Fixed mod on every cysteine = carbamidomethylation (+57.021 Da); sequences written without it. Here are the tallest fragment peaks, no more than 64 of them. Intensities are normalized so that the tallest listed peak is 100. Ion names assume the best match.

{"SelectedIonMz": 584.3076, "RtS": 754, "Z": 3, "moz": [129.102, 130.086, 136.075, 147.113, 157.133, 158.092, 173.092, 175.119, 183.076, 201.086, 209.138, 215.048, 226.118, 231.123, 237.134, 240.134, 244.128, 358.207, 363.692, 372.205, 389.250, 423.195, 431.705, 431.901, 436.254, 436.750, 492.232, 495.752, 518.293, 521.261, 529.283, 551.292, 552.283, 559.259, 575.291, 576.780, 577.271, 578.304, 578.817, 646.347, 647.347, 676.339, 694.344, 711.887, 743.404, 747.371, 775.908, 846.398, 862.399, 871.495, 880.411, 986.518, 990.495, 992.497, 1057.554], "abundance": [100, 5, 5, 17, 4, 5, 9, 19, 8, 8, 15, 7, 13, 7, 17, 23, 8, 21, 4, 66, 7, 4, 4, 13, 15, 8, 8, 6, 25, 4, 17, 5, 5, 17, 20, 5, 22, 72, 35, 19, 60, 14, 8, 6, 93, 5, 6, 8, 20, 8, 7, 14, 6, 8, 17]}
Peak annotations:
175.119 y_1 +R
389.250 y_3 +IT
518.293 y_4 +E
646.347 y_5 +Q
743.404 y_6 +P
372.205 y_6^2+
871.495 y_7 +K
436.254 y_7^2+
986.518 y_8 +D
1057.554 y_9 +A
529.283 y_9^2+
578.817 y_10^2+ +V
647.347 y_11^2+ +H
775.908 y_13^2+ +EK
201.086 b_2 +EA
694.344 b_6
880.411 b_8 +AD
158.092 y_1-NH3
363.692 y_6-NH3^2+
183.076 b_2-H2O
577.271 b_5-H2O
676.339 b_6-H2O
747.371 b_7-H2O
862.399 b_8-H2O
431.705 b_8-H2O^2+
990.495 b_9-H2O
495.752 b_9-H2O^2+
173.092 a_2
578.304 prec-H2O^3+
209.138 internal HV-CO
226.118 internal PQ
237.134 internal HV
244.128 internal DK
423.195 internal HVAD
Best match: EAEKHVADKPQEITR
Conf.: confident
Modifications: none; Formula: C74H123N23O26; Error: +0.0 ppm; Intensity explained: 69%; Cleavages seen: 11 of 14; From protein: Uncharacterized protein (A0A7M7LJU2); Location: 244-258; Protein's organism: Nasonia vitripennis; Neutral mass: 1749.901 Da

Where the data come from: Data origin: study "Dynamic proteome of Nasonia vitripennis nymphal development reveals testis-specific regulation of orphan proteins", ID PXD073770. Sampled organism(s): Nasonia vitripennis. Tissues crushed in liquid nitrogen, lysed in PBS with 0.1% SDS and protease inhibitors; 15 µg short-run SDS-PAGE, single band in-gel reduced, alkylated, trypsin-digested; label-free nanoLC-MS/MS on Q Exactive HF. The digest was prepared with trypsin. Spectra were acquired on Q Exactive HF.